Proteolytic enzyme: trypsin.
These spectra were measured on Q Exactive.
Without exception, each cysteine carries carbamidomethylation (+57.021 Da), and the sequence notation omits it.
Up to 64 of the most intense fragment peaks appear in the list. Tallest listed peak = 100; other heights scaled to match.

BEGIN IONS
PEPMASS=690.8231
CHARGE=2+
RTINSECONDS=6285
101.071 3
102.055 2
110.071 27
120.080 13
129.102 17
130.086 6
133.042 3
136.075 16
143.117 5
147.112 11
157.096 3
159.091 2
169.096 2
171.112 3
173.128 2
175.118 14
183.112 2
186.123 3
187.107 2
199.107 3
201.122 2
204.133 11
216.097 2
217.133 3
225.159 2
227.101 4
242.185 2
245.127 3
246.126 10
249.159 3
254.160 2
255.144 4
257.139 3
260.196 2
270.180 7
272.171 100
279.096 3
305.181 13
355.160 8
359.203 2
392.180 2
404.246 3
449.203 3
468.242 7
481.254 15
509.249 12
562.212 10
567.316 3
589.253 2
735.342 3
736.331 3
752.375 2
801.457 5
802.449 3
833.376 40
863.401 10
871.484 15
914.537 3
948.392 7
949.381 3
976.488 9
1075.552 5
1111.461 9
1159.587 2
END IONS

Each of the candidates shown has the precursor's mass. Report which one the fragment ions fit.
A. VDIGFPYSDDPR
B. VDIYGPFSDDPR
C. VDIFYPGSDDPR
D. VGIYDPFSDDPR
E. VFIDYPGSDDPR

D

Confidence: near certain
Fragment ions: immonium F (120.080) | a2 (129.102) | immonium Y (136.075) | GI-CO internal (143.117) | b2 (157.096) | GI internal (171.112) | y1 (175.118) | PF-CO internal (217.133) | a3 (242.185) | PF internal (245.127) | y2-H2O (254.160) | y2-NH3 (255.144) | b3 (270.180) | y2 (272.171) | YD internal (279.096) | IYD internal (392.180) | GIYD internal (449.203) | PFSDD internal (562.212) | y5 (589.253) | y6 (736.331) | y7 (833.376) | y8 (948.392) | y9 (1111.461)